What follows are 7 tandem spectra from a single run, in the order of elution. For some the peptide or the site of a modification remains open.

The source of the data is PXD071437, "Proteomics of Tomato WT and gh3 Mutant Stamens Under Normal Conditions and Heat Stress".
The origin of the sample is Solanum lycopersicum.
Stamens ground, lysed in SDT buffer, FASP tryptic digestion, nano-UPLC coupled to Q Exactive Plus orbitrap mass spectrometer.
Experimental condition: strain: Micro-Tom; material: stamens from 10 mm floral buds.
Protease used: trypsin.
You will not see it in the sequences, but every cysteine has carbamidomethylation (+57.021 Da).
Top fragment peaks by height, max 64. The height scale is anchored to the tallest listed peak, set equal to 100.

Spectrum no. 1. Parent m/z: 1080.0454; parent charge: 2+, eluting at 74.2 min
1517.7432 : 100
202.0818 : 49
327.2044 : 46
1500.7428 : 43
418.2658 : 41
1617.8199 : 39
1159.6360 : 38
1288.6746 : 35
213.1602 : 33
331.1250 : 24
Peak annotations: [(418.2658, "y4+"), (1159.6360, "y11+"), (1288.6746, "y12+"), (1517.7432, "y14+"), (213.1602, "b2+"), (327.2044, "b3+"), (202.0818, "internal NS"), (331.1250, "internal NSE")]
Shortlist:
1. VLNSEVNDENGTDQLLSLAK	0.90
PTMs: none; Measured neutral mass: 2158.076 Da

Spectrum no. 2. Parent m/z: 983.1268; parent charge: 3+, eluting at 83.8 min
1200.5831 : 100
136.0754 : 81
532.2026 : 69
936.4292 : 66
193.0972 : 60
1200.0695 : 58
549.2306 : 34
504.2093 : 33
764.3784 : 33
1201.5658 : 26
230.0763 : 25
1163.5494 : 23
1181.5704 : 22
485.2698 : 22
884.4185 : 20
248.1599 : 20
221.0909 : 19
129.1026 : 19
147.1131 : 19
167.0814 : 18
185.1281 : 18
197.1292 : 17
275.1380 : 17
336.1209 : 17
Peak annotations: [(147.1131, "y1+"), (248.1599, "y2+"), (764.3784, "y7+"), (936.4292, "y9+"), (1163.5494, "y12+"), (1200.0695, "y23++"), (221.0909, "b2+"), (336.1209, "b3+"), (549.2306, "b5+"), (129.1026, "y1-H2O+"), (532.2026, "b5-NH3+"), (193.0972, "a2+"), (197.1292, "internal VP"), (230.0763, "internal DN"), (136.0754, "imm. Y")]
Shortlist:
1. GYDNVPSTNLFDVTNFGAVGDGKTDDTK	0.90
PTMs: none; Measured neutral mass: 2946.359 Da

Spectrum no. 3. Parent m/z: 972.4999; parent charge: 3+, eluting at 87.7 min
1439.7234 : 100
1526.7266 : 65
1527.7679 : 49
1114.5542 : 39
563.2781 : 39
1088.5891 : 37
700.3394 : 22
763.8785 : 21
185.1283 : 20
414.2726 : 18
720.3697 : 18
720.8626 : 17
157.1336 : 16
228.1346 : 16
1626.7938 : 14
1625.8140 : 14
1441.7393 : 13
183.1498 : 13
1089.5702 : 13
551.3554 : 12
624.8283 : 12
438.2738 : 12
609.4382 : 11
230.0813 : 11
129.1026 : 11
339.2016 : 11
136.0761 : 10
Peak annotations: [(563.2781, "y5+"), (700.3394, "y6+"), (1114.5542, "y10+"), (1439.7234, "y13+"), (720.3697, "y13++"), (1526.7266, "y14+"), (763.8785, "y14++"), (1625.8140, "y15+"), (1088.5891, "y21++"), (185.1283, "b2+"), (129.1026, "y1-H2O+"), (157.1336, "a2+"), (228.1346, "internal GAV"), (339.2016, "internal PIGA"), (438.2738, "internal PIGAV"), (551.3554, "internal PIGAVL"), (136.0761, "imm. Y")]
Shortlist:
1. ALSSAYM[Oxidation]PIGAVLVSPEVSDVIHSQSNK	0.90
PTMs: oxidation on M7; Measured neutral mass: 2914.478 Da

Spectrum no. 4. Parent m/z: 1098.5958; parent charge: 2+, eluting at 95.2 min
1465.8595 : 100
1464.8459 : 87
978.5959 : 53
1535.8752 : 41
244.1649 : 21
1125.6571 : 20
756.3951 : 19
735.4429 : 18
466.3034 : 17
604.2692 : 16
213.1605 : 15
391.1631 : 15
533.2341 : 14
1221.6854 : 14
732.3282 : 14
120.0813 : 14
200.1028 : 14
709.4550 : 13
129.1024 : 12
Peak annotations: [(244.1649, "y2+"), (709.4550, "y7+"), (978.5959, "y10+"), (1125.6571, "y11+"), (1464.8459, "y14+"), (1535.8752, "y15+"), (391.1631, "b4+"), (533.2341, "b6+"), (732.3282, "b8+"), (129.1024, "y1-H2O+"), (200.1028, "internal AQ"), (466.3034, "internal PALAI"), (120.0813, "imm. F"), (1465.8595, "y14+ 13C")]
Shortlist:
1. GFADAAQAPELFPTAPALAIPK	0.90
PTMs: none; Measured neutral mass: 2195.177 Da

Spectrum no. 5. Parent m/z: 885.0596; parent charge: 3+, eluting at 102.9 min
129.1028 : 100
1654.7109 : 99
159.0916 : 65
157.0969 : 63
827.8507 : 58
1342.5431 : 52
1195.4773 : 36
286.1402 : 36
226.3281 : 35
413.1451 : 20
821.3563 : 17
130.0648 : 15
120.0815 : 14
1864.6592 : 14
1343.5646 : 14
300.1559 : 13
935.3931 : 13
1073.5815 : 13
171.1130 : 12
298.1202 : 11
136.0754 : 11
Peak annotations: [(821.3563, "y5+"), (935.3931, "y6+"), (1195.4773, "y8+"), (1342.5431, "y9+"), (1654.7109, "y12+"), (827.8507, "y12++"), (157.0969, "b2+"), (286.1402, "b3+"), (129.1028, "a2+"), (171.1130, "internal AV"), (300.1559, "internal AVE"), (120.0815, "imm. F"), (136.0754, "imm. Y"), (159.0916, "imm. W")]
Shortlist:
1. GVEWDAVELPSQFMENWCYHR	0.90
PTMs: only the fixed ones; Measured neutral mass: 2652.157 Da

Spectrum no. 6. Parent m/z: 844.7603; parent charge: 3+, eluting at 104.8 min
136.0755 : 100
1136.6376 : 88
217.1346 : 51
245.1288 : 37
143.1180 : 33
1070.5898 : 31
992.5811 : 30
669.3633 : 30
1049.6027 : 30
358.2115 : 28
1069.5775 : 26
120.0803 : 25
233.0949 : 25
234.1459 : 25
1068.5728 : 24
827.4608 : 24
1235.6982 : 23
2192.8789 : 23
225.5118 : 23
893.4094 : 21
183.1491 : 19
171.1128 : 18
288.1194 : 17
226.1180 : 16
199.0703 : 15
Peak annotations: [(669.3633, "y5+"), (992.5811, "y8+"), (1049.6027, "y9+"), (1136.6376, "y10+"), (1235.6982, "y11+"), (171.1128, "b2+"), (893.4094, "b9+"), (143.1180, "a2+"), (288.1194, "internal SEA"), (120.0803, "imm. F"), (136.0755, "imm. Y")]
Shortlist:
1. AVSEASSNFGPSYVSGPIIFVFEK	0.90
PTMs: none; Measured neutral mass: 2531.259 Da

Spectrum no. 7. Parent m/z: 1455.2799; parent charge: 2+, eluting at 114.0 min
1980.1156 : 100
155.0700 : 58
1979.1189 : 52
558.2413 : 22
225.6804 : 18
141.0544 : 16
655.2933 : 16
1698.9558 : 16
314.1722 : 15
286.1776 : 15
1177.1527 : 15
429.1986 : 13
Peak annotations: [(1979.1189, "y17+"), (314.1722, "b3+"), (429.1986, "b4+"), (558.2413, "b5+"), (655.2933, "b6+"), (286.1776, "a3+"), (1980.1156, "y17+ 13C")]
Shortlist:
1. [Acetyl]-SAIDEPLYPIAVLIDELKNEDIQLR	0.60
2. another sequence or form	0.40
Measured neutral mass: 2908.545 Da